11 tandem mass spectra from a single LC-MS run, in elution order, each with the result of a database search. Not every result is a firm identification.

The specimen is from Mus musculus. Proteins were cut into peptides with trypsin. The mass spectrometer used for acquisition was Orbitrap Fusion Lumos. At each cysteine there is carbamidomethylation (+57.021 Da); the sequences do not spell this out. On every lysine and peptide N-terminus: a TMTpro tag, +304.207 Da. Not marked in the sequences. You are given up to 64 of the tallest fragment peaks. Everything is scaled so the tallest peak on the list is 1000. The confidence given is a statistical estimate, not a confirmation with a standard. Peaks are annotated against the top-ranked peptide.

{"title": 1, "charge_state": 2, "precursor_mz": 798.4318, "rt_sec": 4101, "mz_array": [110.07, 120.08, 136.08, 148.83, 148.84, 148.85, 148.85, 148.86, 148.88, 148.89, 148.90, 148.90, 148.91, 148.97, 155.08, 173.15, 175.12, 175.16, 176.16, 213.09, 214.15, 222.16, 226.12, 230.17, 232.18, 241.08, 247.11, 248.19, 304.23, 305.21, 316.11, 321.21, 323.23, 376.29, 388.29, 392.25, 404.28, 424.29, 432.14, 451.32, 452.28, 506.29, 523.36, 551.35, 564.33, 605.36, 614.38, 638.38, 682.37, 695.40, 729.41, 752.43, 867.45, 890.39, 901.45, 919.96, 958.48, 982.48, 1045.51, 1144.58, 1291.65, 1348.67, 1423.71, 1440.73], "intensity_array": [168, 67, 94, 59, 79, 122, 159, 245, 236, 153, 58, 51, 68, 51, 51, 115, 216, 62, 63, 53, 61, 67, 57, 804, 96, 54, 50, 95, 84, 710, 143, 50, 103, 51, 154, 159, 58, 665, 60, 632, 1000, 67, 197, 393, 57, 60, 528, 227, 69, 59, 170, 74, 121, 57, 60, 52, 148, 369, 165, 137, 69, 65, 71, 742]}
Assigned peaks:
- 451.32: y1 +K
- 614.38: y2 +Y
- 729.41: y3 +D
- 901.45: y5 +GD
- 958.48: y6 +G
- 1045.51: y7 +S
- 1144.58: y8 +V
- 452.28: b1 +F
- 551.35: b2 +V
- 638.38: b3 +S
- 695.40: b4 +G
- 752.43: b5 +G
- 867.45: b6 +D
- 982.48: b7 +D
- 424.29: a1
- 523.36: a2
- 120.08: imm(F)
- 136.08: imm(Y)
- 305.21: tag ion
Best candidate: FVSGGDDYK (prob. 99%)
PTMs: only the fixed ones; Chemical formula: C60[13C]14H112N12[15N]4O22; Precursor error: +0.1 ppm; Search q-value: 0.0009; Protein: Coatomer subunit alpha (Copa, Q8CIE6); Species: Mus musculus

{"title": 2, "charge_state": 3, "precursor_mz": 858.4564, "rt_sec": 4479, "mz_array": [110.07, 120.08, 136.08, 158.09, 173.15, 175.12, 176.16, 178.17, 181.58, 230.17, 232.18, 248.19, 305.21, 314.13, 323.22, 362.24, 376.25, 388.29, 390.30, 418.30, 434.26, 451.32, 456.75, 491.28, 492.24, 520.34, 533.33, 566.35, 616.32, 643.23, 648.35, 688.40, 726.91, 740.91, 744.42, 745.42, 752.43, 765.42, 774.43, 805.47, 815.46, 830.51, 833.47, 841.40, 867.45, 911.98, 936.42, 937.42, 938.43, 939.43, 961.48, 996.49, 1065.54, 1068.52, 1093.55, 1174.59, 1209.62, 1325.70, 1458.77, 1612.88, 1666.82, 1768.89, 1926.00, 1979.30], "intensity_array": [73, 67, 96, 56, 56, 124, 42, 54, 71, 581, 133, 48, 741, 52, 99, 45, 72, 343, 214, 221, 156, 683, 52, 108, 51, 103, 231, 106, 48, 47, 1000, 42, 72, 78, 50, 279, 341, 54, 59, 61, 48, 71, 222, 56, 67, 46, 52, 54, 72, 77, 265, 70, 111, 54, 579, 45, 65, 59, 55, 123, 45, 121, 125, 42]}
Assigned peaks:
- 451.32: y1 +K
- 566.35: y2 +D
- 752.43: y3 +W
- 867.45: y4 +D
- 996.49: y5 +E
- 1093.55: y6 +P
- 1612.88: y8 +SK
- 1926.00: y11 +PTD
- 418.30: b1 +I
- 533.33: b2 +D
- 648.35: b3 +D
- 961.48: b6 +PTD
- 740.91: b8^2 +SK
- 390.30: a1
- 314.13: int. DPT
- 520.34: int. SK
- 643.23: int. PEDWD
- 774.43: int. KPED
- 833.47: int. PTDSK
- 305.21: tag ion
Best candidate: IDDPTDSKPEDWDK (prob. 99%)
PTMs: only the fixed ones; Chemical formula: C95[13C]21H180N20[15N]6O38; Precursor error: -0.2 ppm; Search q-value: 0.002; Protein: Calreticulin (Calr, P14211); Species: Mus musculus

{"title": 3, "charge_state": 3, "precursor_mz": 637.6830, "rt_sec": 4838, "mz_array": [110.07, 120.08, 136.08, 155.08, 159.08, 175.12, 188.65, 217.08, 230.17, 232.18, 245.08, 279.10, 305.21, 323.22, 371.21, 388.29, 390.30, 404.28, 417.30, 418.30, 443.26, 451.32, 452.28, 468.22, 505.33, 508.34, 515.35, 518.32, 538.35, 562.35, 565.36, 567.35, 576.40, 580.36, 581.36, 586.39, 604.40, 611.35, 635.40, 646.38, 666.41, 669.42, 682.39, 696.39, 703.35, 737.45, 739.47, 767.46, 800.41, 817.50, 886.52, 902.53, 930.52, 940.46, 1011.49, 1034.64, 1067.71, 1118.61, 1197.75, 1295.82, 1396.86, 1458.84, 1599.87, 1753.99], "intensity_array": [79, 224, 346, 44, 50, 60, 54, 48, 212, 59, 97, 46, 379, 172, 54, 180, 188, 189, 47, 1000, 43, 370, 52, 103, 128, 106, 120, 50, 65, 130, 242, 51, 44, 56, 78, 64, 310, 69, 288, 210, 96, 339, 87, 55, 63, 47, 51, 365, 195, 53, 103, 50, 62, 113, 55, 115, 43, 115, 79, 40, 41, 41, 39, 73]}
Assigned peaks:
- 451.32: y1 +K
- 508.34: y2 +G
- 565.36: y3 +G
- 666.41: y4 +T
- 737.45: y5 +A
- 418.30: b1 +I
- 505.33: b2 +S
- 604.40: b3 +V
- 767.46: b4 +Y
- 930.52: b5 +Y
- 586.39: b3-H2O
- 390.30: a1
- 576.40: a3
- 739.47: a4
- 902.53: a5
- 136.08: imm(Y)
- 305.21: tag ion
Best candidate: ISVYYN(+0.98)EATGGK (prob. 95%)
PTMs: deamidation on N6; Chemical formula: C74[13C]14H137N15[15N]4O27; Precursor error: -0.6 ppm; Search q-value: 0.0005; Protein: Tubulin beta-5 chain (Tubb5, P99024); Species: Mus musculus

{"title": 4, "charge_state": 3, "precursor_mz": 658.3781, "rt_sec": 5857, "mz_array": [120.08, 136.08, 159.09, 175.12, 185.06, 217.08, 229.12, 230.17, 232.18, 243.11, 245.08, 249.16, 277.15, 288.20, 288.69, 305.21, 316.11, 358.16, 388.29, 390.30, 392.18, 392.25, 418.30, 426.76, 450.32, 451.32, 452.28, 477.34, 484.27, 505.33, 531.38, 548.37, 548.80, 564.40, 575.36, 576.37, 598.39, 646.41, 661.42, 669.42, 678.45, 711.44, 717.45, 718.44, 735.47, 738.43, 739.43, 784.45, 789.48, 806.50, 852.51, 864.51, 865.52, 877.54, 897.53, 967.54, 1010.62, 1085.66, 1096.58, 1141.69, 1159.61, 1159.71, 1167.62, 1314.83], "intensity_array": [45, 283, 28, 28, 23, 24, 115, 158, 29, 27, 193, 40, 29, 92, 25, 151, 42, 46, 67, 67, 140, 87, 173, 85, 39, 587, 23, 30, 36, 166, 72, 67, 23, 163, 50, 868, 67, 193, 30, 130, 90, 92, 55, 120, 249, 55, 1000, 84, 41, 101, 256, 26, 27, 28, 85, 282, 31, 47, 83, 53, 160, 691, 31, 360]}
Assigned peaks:
- 451.32: y1 +K
- 564.40: y2 +L
- 678.45: y3 +N
- 735.47: y4 +G
- 806.50: y5 +A
- 877.54: y6 +A
- 392.25: b1 +S
- 505.33: b2 +I
- 576.37: b3 +A
- 739.43: b4 +Y
- 852.51: b5 +L
- 967.54: b6 +D
- 1096.58: b7 +E
- 1167.62: b8 +A
- 661.42: y3-NH3
- 718.44: y4-NH3
- 789.48: y5-NH3
- 477.34: a2
- 548.37: a3
- 711.44: a4
- 217.08: int. DE-CO
- 229.12: int. LD
- 243.11: int. AGN
- 245.08: int. DE
- 249.16: int. YL-CO
- 277.15: int. YL
- 316.11: int. DEA
- 358.16: int. LDE
- 392.18: int. YLD
- 136.08: imm(Y)
- 305.21: tag ion
Best candidate: SIAYLDEAAGNLK (prob. 99%)
PTMs: only the fixed ones; Chemical formula: C76[13C]14H147N17[15N]4O27; Precursor error: -0.1 ppm; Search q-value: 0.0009; Protein: Collagen alpha-1(II) chain (Col2a1, P28481); Species: Mus musculus

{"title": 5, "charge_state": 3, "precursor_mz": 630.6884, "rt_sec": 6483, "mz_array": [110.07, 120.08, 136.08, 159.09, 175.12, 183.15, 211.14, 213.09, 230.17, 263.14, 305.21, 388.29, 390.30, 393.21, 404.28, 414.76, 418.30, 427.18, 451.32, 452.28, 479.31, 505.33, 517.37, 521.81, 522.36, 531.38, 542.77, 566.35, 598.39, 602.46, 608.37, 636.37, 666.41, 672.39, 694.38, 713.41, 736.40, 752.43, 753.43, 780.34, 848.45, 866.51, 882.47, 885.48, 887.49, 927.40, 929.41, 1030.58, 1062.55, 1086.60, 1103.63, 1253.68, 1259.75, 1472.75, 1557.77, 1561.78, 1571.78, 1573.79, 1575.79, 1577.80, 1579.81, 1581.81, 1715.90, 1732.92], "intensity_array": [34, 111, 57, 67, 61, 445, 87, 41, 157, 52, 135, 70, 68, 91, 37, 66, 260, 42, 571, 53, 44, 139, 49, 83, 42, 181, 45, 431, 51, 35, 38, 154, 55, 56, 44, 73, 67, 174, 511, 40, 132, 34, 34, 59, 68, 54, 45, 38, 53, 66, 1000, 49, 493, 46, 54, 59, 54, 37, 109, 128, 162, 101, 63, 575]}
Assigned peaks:
- 451.32: y1 +K
- 414.76: y4^2 +LE(+21.98)L
- 521.81: y6^2 +VD
- 1472.75: y10
- 418.30: b1 +I
- 505.33: b2 +S
- 636.37: b3 +M
- 848.45: b5 +PD
- 1062.55: b7 +VD
- 390.30: a1
- 608.37: a3
- 305.21: tag ion
Best candidate: ISMPDVDLELK with a sodium ion in place of a proton (+21.982 Da); the site is not settled (prob. 90%)
Protein: AHNAK nucleoprotein (Ahnak, E9Q616); Species: Mus musculus

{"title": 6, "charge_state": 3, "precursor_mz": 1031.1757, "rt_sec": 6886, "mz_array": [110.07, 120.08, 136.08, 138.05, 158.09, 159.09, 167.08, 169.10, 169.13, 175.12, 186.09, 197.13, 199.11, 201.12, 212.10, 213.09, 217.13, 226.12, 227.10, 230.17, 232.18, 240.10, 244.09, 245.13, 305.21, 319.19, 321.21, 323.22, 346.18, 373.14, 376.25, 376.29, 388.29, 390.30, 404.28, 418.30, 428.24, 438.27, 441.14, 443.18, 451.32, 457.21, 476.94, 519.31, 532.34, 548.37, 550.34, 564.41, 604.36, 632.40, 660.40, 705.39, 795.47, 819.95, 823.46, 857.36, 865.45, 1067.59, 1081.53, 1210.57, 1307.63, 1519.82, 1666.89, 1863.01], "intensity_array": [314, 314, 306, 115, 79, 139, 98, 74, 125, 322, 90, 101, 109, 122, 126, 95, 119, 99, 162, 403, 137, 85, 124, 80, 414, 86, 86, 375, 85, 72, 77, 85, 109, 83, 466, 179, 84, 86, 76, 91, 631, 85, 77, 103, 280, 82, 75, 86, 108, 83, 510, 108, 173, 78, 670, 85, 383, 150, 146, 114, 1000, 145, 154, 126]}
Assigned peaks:
- 175.12: y1 +R
- 550.34: y4 +VYL
- 865.45: y6 +WE
- 1081.53: y8 +TD
- 1210.57: y9 +E
- 1307.63: y10 +P
- 404.28: b1 +V
- 532.34: b2 +Q
- 660.40: b3 +Q
- 823.46: b4 +Y
- 1067.59: b6 +PF
- 158.09: y1-NH3
- 376.29: a1
- 632.40: a3
- 795.47: a4
- 199.11: int. PE-CO
- 217.13: int. PF-CO
- 227.10: int. PE
- 244.09: int. DQ
- 245.13: int. PF
- 346.18: int. PFT
- 373.14: int. EDQ
- 443.18: int. PETD
- 120.08: imm(F)
- 136.08: imm(Y)
- 159.09: imm(W)
- 305.21: tag ion
Best candidate: VQQYPFTEDQEIPETDWEVYLR picked at isotope +2 (prob. 99%)
PTMs: only the fixed ones; Chemical formula: C135[13C]7H206N30[15N]2O45; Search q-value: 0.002; Protein: Replication factor C subunit 3 (Rfc3, Q8R323); Species: Mus musculus

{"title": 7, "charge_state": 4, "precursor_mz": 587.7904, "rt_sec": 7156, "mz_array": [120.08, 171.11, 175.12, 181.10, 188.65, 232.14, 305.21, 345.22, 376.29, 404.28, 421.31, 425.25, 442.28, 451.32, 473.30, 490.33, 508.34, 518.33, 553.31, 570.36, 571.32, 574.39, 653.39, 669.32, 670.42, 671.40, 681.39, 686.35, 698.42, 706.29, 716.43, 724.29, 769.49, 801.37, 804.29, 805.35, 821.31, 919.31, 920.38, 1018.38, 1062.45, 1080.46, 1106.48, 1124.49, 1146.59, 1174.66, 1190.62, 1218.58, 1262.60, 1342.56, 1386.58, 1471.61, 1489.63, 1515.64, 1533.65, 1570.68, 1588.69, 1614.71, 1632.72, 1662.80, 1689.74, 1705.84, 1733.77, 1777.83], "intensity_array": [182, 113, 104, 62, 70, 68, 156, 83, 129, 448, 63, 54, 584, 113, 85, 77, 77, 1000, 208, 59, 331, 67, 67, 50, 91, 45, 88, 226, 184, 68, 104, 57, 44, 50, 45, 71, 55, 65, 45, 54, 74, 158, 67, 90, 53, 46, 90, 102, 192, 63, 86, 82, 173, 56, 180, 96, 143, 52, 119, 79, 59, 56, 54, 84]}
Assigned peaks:
- 175.12: y1 +R
- 232.14: y2 +G
- 345.22: y3 +L
- 442.28: y4 +P
- 571.32: y5 +E
- 686.35: y6 +D
- 1124.49: y10
- 1386.58: y12 +FD
- 1533.65: y13 +F
- 1632.72: y14 +V
- 1733.77: y15 +T
- 404.28: b1 +V
- 518.33: b2 +N
- 716.43: b4 +PT
- 1662.80: b12
- 1777.83: b13 +D
- 425.25: y4-NH3
- 553.31: y5-H2O
- 669.32: y6-NH3
- 821.31: y7-H2O
- 1106.48: y10-H2O
- 1515.64: y13-H2O
- 1614.71: y14-H2O
- 698.42: b4-H2O
- 376.29: a1
- 490.33: a2
- 171.11: int. LG
- 120.08: imm(F)
- 305.21: tag ion
Best candidate: VNPTVFFDITADDEPLGR and a calcium ion in place of two protons (+37.947 Da), position not fixed by the fragments (prob. 90%)
Protein: Peptidyl-prolyl cis-trans isomerase A (Ppia, P17742); Species: Mus musculus

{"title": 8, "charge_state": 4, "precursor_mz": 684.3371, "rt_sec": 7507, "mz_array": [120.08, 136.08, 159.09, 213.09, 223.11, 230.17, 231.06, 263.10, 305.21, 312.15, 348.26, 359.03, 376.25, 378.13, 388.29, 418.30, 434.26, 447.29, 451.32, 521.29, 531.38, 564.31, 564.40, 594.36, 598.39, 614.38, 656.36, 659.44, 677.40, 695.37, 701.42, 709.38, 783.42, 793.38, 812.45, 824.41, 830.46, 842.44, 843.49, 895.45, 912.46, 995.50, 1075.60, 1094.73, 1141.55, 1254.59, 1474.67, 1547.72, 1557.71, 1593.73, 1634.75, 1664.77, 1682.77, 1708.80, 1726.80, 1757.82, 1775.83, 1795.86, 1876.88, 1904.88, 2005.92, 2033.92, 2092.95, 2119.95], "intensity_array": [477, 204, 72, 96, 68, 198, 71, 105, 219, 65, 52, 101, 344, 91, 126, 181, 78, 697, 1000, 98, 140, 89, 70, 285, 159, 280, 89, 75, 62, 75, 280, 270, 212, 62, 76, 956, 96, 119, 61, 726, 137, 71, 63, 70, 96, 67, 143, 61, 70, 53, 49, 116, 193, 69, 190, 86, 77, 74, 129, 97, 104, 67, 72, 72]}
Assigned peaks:
- 451.32: y1 +K
- 614.38: y2 +Y
- 701.42: y3 +S
- 830.46: y4 +E
- 1726.80: y12
- 376.25: b1 +A
- 447.29: b2 +A
- 594.36: b3 +F
- 709.38: b4 +D
- 824.41: b5 +D
- 895.45: b6 +A
- 1474.67: b11
- 1775.83: b14 +TLS
- 1904.88: b15 +E
- 2033.92: b16 +E
- 812.45: y4-H2O
- 1708.80: y12-H2O
- 1557.71: b12-H2O
- 1757.82: b14-H2O
- 348.26: a1
- 1876.88: a15
- 2005.92: a16
- 231.06: int. DD
- 263.10: int. FD
- 378.13: int. FDD
- 120.08: imm(F)
- 136.08: imm(Y)
- 305.21: tag ion
Best candidate: AAFDDAIAELDTLSEESYK + a calcium ion in place of two protons (+37.947 Da) (site open) (prob. 90%)
Protein: 14-3-3 protein epsilon (Ywhae, P62259); Species: Mus musculus

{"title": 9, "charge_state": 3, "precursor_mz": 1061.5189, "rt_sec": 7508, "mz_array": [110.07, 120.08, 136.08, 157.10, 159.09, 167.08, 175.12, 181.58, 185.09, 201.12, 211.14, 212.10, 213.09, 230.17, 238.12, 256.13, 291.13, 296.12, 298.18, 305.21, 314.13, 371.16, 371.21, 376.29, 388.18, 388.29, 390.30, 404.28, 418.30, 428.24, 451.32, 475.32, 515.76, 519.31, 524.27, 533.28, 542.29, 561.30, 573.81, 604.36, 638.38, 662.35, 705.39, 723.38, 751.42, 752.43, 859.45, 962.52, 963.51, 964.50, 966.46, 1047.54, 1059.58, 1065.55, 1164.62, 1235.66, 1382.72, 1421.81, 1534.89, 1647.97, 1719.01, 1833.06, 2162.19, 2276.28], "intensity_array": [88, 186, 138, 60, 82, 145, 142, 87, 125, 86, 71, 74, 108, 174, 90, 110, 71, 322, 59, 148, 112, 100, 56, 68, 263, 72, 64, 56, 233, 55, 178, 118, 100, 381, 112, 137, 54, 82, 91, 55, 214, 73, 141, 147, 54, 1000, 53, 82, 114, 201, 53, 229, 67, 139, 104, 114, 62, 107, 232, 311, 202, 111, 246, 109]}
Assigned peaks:
- 291.13: y3 +SAN
- 388.18: y4 +P
- 418.30: b1 +I
- 475.32: b2 +G
- 638.38: b3 +Y
- 752.43: b4 +N
- 964.50: b6 +PD
- 1065.55: b7 +T
- 1164.62: b8 +V
- 1235.66: b9 +A
- 1382.72: b10 +F
- 371.16: y4-NH3
- 1047.54: b7-H2O
- 390.30: a1
- 238.12: int. PSA-H2O
- 256.13: int. PSA
- 296.12: int. PDT-H2O
- 298.18: int. PIS
- 314.13: int. PDT
- 120.08: imm(F)
- 136.08: imm(Y)
- 159.09: imm(W)
- 305.21: tag ion
Best candidate: IGYNPDTVAFVPISGWNGDNMLEPSAN (prob. 90%)
PTMs: only the fixed ones; Chemical formula: C136[13C]7H213N33[15N]2O45S; Precursor error: -0.1 ppm; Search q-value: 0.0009; Protein: Elongation factor 1-alpha 1 (Eef1a1, P10126); Species: Mus musculus

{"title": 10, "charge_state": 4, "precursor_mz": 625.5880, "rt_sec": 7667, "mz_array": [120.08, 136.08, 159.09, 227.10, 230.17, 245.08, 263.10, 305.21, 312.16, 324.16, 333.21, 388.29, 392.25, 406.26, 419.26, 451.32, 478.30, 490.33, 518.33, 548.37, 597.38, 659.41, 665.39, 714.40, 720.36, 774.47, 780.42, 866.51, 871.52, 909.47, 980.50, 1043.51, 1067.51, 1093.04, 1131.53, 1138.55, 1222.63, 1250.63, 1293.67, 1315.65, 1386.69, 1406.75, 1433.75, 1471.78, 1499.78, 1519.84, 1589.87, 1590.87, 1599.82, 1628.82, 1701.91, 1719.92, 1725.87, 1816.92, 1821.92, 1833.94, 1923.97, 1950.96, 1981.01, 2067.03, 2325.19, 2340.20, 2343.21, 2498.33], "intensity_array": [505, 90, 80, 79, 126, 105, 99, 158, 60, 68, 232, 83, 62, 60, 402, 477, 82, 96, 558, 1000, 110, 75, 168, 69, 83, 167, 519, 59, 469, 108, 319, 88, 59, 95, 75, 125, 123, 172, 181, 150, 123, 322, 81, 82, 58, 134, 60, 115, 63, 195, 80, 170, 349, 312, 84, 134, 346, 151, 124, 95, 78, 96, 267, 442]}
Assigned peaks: none made
Best candidate: no peptide assigned

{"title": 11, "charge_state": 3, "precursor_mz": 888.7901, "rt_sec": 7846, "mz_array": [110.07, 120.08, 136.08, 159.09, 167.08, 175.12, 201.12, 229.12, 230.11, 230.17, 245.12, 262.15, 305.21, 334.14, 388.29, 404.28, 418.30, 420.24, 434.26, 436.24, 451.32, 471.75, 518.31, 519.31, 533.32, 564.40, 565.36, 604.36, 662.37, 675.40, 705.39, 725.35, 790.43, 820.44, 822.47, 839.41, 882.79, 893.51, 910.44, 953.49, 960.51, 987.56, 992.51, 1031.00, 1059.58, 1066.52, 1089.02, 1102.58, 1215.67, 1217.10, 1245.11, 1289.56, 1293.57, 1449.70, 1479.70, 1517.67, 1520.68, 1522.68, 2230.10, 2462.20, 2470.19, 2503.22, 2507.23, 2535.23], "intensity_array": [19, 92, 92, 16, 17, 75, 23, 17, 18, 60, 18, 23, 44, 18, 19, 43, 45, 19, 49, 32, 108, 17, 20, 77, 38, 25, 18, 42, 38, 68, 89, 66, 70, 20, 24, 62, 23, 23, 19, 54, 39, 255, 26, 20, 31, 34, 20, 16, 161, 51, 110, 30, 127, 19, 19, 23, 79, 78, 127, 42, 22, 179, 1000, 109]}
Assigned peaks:
- 175.12: y1 +R
- 262.15: y2 +S
- 987.56: y9
- 1102.58: y10 +D
- 1215.67: y11 +L
- 1031.00: y19^2
- 1066.52: y20^2 +A
- 434.26: b1 +E
- 533.32: b2 +V
- 604.36: b3 +A
- 675.40: b4 +A
- 822.47: b5 +F
- 893.51: b6 +A
- 1449.70: b11
- 245.12: y2-NH3
- 1479.70: y14-NH3
- 882.79: prec-H2O^3
- 120.08: imm(F)
- 305.21: tag ion
Best candidate: EVAAFAQFGSDLDAATQQLLSR with a sodium ion in place of a proton (+21.982 Da) (unlocalised) (prob. 90%)
Protein: ATP synthase F(1) complex subunit alpha, mitochondrial (Atp5f1a, Q03265); Species: Mus musculus